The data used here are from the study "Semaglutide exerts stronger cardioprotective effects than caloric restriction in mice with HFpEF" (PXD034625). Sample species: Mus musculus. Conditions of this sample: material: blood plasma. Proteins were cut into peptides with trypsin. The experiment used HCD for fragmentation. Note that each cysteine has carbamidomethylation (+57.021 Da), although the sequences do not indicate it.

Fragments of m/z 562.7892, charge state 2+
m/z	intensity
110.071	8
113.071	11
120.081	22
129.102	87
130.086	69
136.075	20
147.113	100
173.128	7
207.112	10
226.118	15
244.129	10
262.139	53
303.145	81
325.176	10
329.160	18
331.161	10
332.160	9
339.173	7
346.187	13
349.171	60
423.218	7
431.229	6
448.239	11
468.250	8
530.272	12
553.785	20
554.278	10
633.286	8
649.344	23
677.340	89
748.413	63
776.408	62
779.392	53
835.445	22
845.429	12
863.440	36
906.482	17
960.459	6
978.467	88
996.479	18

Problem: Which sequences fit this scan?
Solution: [Delta:H(2)C(2)]-YRPSFVSDK, probability 0.90

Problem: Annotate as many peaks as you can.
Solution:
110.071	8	unknown
113.071	11	unknown
120.081	22	imm F
129.102	87	y1-H2O
130.086	69	y1-NH3
136.075	20	imm Y
147.113	100	y1
173.128	7	unknown
207.112	10	unknown
226.118	15	unknown
244.129	10	y2-H2O
262.139	53	y2
303.145	81	unknown
325.176	10	unknown
329.160	18	b2-NH3
331.161	10	y3-H2O
332.160	9	internal PSF
339.173	7	b5++
346.187	13	b2
349.171	60	y3
423.218	7	b7-H2O++
431.229	6	internal PSFV
448.239	11	y4
468.250	8	y8++
530.272	12	b4
553.785	20	prec-H2O++
554.278	10	prec-NH3++
633.286	8	internal PSFVSD
649.344	23	a5
677.340	89	b5
748.413	63	a6
776.408	62	b6
779.392	53	y7
835.445	22	a7
845.429	12	b7-H2O
863.440	36	b7
906.482	17	unknown
960.459	6	b8-H2O
978.467	88	b8
996.479	18	unknown